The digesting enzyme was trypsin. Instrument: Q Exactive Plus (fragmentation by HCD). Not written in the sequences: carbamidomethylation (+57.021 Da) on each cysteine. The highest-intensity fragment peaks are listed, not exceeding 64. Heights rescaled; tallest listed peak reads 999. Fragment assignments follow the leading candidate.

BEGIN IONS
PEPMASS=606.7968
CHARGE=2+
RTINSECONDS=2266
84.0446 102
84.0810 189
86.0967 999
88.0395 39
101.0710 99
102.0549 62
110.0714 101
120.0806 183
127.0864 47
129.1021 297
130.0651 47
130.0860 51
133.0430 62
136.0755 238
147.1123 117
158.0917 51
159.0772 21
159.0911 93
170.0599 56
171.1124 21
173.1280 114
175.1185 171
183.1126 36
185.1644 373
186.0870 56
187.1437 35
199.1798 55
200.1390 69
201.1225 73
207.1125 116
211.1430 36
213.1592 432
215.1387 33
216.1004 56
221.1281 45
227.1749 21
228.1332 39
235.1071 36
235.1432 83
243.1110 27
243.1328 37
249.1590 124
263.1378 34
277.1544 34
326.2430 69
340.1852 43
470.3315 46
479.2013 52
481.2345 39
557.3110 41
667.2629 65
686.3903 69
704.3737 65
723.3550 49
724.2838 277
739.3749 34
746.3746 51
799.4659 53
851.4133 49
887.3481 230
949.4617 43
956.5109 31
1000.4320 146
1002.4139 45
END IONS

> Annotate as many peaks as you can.
ion	m/z
y1 +R	175.1185
y4 +SGC	479.2013
y6 +GM	667.2629
y7 +G	724.2838
y8 +Y	887.3481
y9 +I	1000.4320
b2 +LV	213.1592
b3 +I	326.2430
y1-NH3	158.0917
a2	185.1644
int. IY-CO	249.1590
int. IY	277.1544
imm. L/I	86.0967
imm. C(cam)	133.0430
imm. Y	136.0755

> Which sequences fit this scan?
* LVIYGGMSGCR: 99%